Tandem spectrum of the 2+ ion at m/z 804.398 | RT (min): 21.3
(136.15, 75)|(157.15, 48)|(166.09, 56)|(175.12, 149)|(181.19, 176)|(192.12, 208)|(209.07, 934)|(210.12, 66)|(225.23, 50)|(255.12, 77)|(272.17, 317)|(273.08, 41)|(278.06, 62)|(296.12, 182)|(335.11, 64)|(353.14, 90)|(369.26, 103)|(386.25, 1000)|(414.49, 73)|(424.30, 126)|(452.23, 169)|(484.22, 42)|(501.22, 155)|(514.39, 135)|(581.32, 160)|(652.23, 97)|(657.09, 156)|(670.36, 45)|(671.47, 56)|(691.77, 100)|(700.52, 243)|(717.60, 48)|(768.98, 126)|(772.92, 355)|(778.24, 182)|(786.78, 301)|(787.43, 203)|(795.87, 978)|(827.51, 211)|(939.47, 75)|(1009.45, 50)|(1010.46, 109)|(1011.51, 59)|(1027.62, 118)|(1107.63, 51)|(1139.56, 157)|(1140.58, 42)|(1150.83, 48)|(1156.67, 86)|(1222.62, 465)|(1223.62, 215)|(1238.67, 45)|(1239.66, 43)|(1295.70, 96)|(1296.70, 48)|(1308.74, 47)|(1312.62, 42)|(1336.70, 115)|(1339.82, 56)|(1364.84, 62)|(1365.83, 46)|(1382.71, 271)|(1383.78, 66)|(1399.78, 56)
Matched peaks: 175.12 y1 +R, 272.17 y2 +P, 386.25 y3 +N, 501.22 y4 +D, 827.51 y7 +GLR, 1027.62 y9 +AE, 514.39 y9 2+, 1156.67 y10 +E, 1312.62 y12 +GV, 657.09 y12 2+, 1399.78 y13 +S, 700.52 y13 2+, 768.98 y14 2+ +H, 209.07 b2 +AH, 296.12 b3 +S, 353.14 b4 +G, 452.23 b5 +V, 581.32 b6 +E, 652.23 b7 +A, 1107.63 b11, 1222.62 b12 +D, 1336.70 b13 +N, 157.15 y1-H2O, 255.12 y2-NH3, 369.26 y3-NH3, 484.22 y4-NH3, 939.47 y8-NH3, 1009.45 y9-H2O, 1010.46 y9-NH3, 1139.56 y10-NH3, 1238.67 y11-NH3, 1295.70 y12-NH3, 1382.71 y13-NH3, 192.12 b2-NH3, 278.06 b3-H2O, 335.11 b4-H2O, 181.19 a2, 424.30 a5, 795.87 precursor-H2O 2+, 1011.51 y9-NH3 isotope, 1140.58 y10-NH3 isotope, 1223.62 b12 isotope, 1239.66 y11-NH3 isotope, 1296.70 y12-NH3 isotope, 1383.78 y13-NH3 isotope
Candidate peptides:
- AHSGVEAEGLRDNPR (99%)
Mods: none
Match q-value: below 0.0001
Source protein: L-lactate 2-monooxygenase (MSMEI_3870, I7FNP4)
Location: 220-234
Neutral mass: 1606.781 Da

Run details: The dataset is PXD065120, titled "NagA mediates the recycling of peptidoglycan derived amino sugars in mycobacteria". Species: Mycolicibacterium smegmatis. Sample conditions: material: whole cells; medium: Middlebrook 7H9; time: mid-exponential phase (OD600 0.8); genotype: nagA deletion mutant. The protease here was trypsin. The data come from Orbitrap Fusion. Fragments were measured at unit resolution, so match them within 0.5 m/z.